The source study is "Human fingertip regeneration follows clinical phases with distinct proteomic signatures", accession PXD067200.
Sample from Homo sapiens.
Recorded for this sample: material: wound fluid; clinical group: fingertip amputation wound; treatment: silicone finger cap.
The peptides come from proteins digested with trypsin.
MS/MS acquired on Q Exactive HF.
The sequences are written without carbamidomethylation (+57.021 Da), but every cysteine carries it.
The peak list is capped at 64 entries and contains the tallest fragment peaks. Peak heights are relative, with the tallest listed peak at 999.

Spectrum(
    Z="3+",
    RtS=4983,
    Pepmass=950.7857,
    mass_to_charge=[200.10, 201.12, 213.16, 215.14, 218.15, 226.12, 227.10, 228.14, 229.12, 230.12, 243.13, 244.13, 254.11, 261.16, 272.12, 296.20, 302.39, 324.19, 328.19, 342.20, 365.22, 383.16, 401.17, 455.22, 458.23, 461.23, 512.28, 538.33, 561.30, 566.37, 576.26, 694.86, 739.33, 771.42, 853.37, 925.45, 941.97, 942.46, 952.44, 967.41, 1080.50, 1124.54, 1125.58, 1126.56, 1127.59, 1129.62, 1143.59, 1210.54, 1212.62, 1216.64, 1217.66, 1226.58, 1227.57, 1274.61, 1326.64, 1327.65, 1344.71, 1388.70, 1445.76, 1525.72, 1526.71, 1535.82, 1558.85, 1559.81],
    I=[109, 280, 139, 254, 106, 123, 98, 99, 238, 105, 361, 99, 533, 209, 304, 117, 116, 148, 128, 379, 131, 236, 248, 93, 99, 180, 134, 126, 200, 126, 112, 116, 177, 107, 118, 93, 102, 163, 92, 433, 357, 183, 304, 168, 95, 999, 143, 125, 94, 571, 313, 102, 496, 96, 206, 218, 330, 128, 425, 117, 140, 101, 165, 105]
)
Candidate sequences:
1. (+42.01)-TQEPTQQHFSVAQVFLNNYDAENK	probable, 90%
Formula: C125H184N34O43; Precursor mass error: +3.4 ppm; Matched intensity: 34%; Bonds covered: 12 of 23; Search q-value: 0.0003; Taxon: Homo sapiens; Precursor neutral mass: 2849.335 Da; Residues whose order the peaks leave open: T1-Q2, P4-V11, A12-Q13, A21-E22, N23-K24
Fragment matches: 244.13 a2 | 254.11 b2-18 | 261.16 y2 | 272.12 b2 | 383.16 b3-18 | 401.17 b3 | 455.22 PTQQ internal | 461.23 y4 | 576.26 y5 | 739.33 y6 | 853.37 y7 | 942.46 b16^2 | 967.41 y8 | 1080.50 y9 | 1210.54 y10-17 | 1227.57 y10 | 1326.64 y11 | 1327.65 y11 iso1 | 1525.72 y13